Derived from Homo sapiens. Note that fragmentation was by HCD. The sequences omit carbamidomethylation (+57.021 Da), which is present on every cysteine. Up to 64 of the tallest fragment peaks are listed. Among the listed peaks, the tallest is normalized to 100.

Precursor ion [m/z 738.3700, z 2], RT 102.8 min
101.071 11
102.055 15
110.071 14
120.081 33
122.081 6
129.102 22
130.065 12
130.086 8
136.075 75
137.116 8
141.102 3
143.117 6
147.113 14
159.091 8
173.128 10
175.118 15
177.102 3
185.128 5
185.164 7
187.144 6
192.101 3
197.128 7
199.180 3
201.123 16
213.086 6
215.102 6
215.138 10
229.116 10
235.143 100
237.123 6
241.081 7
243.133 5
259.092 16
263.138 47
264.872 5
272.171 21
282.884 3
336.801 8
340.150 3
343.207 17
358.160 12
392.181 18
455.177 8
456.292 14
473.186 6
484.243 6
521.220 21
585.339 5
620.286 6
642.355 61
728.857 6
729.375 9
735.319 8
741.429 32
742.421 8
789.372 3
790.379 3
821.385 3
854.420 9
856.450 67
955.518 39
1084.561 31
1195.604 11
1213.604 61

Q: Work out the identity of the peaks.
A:
y1 175.12
y2 272.17
y3 343.21
y4 456.29
y5 585.34
y6 642.36
y7 741.43
y8 856.45
y9 955.52
y10 1084.56
y11 1213.60
b2 263.14
b3 392.18
b4 521.22
b5 620.29
b6 735.32
a2 235.14
int IA 185.13
int VE-CO 201.12
int VD 215.10
int EI-CO 215.14
int VE 229.12
int EE-H2O 241.08
int EI 243.13
int EE 259.09
int VEE-H2O 340.15
int VEE 358.16
int EEVD 473.19
Imm-E 102.06
Imm-Y 136.08

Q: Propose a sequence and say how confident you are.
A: YVEEVDVGEIAPR
Probability: 99%

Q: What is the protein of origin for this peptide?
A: Aminoacyl tRNA synthase complex-interacting multifunctional protein 1 (AIMP1, Q12904), residues 175 to 187.